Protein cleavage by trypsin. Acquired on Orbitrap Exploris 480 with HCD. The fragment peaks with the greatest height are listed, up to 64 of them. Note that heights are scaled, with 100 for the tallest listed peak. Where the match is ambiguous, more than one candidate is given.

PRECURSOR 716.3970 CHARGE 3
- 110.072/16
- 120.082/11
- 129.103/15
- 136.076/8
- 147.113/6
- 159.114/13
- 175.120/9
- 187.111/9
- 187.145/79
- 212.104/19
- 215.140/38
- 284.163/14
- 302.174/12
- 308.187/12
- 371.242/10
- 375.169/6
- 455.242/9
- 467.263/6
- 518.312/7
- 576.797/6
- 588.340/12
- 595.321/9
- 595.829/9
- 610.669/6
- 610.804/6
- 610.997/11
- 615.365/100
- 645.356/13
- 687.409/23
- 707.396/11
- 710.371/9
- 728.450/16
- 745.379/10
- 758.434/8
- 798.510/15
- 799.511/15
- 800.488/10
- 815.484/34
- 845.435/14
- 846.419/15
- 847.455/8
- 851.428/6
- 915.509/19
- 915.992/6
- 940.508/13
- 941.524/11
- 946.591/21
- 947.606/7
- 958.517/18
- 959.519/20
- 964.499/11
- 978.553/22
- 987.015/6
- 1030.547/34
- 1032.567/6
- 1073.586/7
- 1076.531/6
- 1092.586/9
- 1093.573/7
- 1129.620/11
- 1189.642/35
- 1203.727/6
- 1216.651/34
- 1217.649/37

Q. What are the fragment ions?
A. y1 +R = 175.120, y3 +PV = 371.242, y4 +F = 518.312, y5 +P = 615.365, y5++ = 308.187, y6 +L = 728.450, y7 +S = 815.484, y8 +Y = 978.553, y9 +N = 1092.586, y10 +P = 1189.642, y10++ = 595.321, y15+++ = 610.669, b4 = 455.242, b7 +FDK = 845.435, b8 +I = 958.517, b17++ = 987.015, y12-NH3++ = 707.396, b8-H2O = 940.508, b10-NH3++ = 576.797, int PNY = 375.169, imm H = 110.072, imm F = 120.082, imm Y = 136.076, b8 isotope = 959.519

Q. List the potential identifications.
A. GFIHFDKIPNYSLPFPVR
Reliability: 0.90
Competing matches: none